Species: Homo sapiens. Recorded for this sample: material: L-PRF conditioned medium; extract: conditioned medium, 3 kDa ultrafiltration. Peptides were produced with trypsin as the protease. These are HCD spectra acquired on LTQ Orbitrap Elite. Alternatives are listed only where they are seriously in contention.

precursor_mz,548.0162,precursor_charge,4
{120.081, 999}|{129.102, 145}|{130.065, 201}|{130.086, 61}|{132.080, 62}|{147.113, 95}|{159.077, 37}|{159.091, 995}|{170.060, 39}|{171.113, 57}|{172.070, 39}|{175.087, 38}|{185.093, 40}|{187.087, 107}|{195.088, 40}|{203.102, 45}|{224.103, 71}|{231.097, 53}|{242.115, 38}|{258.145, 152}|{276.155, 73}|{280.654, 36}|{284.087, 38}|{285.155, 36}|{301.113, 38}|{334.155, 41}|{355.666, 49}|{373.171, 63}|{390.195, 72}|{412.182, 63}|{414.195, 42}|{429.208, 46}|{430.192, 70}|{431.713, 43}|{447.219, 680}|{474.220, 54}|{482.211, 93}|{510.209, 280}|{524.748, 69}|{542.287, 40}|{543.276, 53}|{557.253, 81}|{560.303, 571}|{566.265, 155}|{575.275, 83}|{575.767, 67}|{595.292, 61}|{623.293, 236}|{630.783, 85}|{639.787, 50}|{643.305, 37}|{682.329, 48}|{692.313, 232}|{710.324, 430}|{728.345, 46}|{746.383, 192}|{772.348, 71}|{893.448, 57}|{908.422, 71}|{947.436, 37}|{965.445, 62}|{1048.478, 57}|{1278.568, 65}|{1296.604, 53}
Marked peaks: 147.113: y1; 276.155: y2; 390.195: y3; 447.219: y4; 560.303: y5; 280.654: y5++; 746.383: y6; 893.448: y7; 510.209: b5; 623.293: b6; 710.324: b7; 355.666: b7++; 908.422: b9; 965.445: b10; 129.102: y1-H2O; 130.086: y1-NH3; 258.145: y2-H2O; 373.171: y3-NH3; 187.087: y3-NH3++; 429.208: y4-H2O; 430.192: y4-NH3; 542.287: y5-H2O; 543.276: y5-NH3; 692.313: b7-H2O; 947.436: b10-H2O; 474.220: b10-H2O++; 1048.478: b11-H2O; 524.748: b11-H2O++; 1278.568: b13-H2O; 639.787: b13-H2O++; 482.211: a5; 682.329: a7; 159.077: int. TG; 171.113: int. LG; 172.070: int. GN; 185.093: int. SP; 195.088: int. GH; 203.102: int. TT; 231.097: int. TE; 285.155: int. LGN; 301.113: int. GNE; 334.155: int. FW; 414.195: int. LGNE; 120.081: imm(F); 159.091: imm(W)
Matches:
- [Glu->pyro-Glu]-EGFGHLSPTGTTEFWLGNEK	65%